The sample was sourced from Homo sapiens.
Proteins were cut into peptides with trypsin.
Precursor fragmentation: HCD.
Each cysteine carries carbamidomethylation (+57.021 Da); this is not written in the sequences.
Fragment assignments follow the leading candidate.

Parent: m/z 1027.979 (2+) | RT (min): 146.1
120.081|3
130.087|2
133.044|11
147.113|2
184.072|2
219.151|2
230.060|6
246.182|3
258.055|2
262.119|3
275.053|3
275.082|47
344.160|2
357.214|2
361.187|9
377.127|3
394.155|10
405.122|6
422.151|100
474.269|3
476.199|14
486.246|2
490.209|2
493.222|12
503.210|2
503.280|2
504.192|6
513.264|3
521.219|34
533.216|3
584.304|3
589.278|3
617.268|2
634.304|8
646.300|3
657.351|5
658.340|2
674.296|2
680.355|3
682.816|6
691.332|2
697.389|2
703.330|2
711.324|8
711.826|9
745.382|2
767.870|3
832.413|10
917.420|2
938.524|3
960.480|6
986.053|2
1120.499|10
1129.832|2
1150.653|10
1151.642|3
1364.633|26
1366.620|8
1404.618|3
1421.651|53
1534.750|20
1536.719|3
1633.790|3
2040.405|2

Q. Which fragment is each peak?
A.
mz,ion
147.113,y1
246.182,y2
503.280,y4
745.382,y6
832.413,y7
960.480,y8
1120.499,y9
1364.633,y11
682.816,y11++
1421.651,y12
711.324,y12++
1534.750,y13
767.870,y13++
1633.790,y14
275.082,b2
422.151,b3
521.219,b4
634.304,b5
691.332,b6
130.087,y1-NH3
357.214,y3-H2O
1404.618,y12-NH3
258.055,b2-NH3
405.122,b3-NH3
503.210,b4-H2O
504.192,b4-NH3
617.268,b5-NH3
674.296,b6-NH3
917.420,b8-H2O
133.044,a1
394.155,a3
493.222,a4
262.119,internal NF
344.160,internal QSQ
361.187,internal NFV
474.269,internal NFVL
533.216,internal PFCQ
120.081,imm(F)
711.826,y12++ isotope

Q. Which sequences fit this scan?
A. CNFVLGPFCQSQNQEVK
Confidence: confident

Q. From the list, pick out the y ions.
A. y1, y2, y4, y6, y7, y8, y9, y11, y12, y13 and y14.

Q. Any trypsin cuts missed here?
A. It has none.

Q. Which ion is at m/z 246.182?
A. The signal at m/z 246.182 is annotated y2: the last 2 residues (VK), charge 1+.

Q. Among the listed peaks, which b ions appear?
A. b2, b3, b4, b5 and b6.